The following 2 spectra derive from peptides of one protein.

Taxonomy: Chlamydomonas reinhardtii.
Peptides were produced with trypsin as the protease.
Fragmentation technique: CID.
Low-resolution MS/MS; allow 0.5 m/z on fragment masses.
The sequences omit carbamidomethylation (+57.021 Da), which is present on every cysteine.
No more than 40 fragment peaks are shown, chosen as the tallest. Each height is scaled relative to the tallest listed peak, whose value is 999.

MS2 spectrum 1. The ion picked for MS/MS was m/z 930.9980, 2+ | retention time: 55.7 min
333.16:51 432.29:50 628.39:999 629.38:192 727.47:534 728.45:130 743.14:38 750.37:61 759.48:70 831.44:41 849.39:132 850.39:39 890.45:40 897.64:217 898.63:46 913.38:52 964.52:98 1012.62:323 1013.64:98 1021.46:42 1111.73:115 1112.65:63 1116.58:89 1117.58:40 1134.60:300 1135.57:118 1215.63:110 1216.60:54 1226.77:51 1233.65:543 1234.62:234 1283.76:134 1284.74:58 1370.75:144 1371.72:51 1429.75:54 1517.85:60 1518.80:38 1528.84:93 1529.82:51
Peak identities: 628.39 (y(6)), 1233.65 (b(12)), 727.47 (y(7)), 1012.62 (y(10)), 1134.60 (b(11)), 1234.62 (b(12) 13C), 897.64 (y(9)), 629.38 (y(6) 13C), 1370.75 (y(14)), 1283.76 (y(13)), 849.39 (b(8)), 728.45 (y(7) 13C), 1135.57 (b(11) 13C), 1111.73 (y(11)), 1215.63 (b(12)-H2O), 1013.64 (y(10) 13C), 964.52 (b(9)), 1528.84 (b(15)), 1116.58 (b(11)-H2O), 759.48 (y(15)^2), 1112.65 (y(11) 13C), 750.37 (b(7)), 1517.85 (y(15)), 1284.74 (y(13) 13C), 1429.75 (b(14)), 1216.60 (b(12)-H2O 13C), 1529.82 (b(15) 13C), 1226.77 (y(12)), 1371.72 (y(14) 13C), 333.16 (y(3)), 432.29 (y(4)), 898.63 (y(9) 13C), 1021.46 (b(10)), 831.44 (b(8)-H2O), 850.39 (b(8) 13C), 1518.80 (y(15) 13C)
Hits:
  MLVFSGDVDGIVPVVGTR: secure

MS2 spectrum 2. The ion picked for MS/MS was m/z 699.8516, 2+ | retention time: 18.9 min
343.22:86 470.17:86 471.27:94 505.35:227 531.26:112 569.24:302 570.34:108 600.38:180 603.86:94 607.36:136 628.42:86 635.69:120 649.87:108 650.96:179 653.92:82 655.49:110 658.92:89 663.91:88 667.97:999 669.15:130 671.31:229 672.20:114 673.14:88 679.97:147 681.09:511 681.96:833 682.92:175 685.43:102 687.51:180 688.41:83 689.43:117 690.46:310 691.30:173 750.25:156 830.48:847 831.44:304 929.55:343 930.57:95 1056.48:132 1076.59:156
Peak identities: 830.48 (y(7)), 929.55 (y(8)), 690.46 (prec-H2O^2), 831.44 (y(7) 13C), 569.24 (b(6)), 671.31 (y(12)^2), 1076.59 (y(9)), 607.36 (y(10)^2), 1056.48 (b(10)), 570.34 (y(5)), 930.57 (y(8) 13C), 471.27 (y(4)), 470.17 (b(5)), 343.22 (y(3))
Hits:
  GAGHM[+15.9949]VPYVQPAR: secure

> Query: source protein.
Carboxypeptidase (CHLRE_09g414800v5, A0A2K3DFV8).

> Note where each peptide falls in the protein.
MLVFSGDVDGIVPVVGTR (527-544), GAGHMVPYVQPAR (585-597).

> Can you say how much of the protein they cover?
That is 31 of 611 residues, so 5%.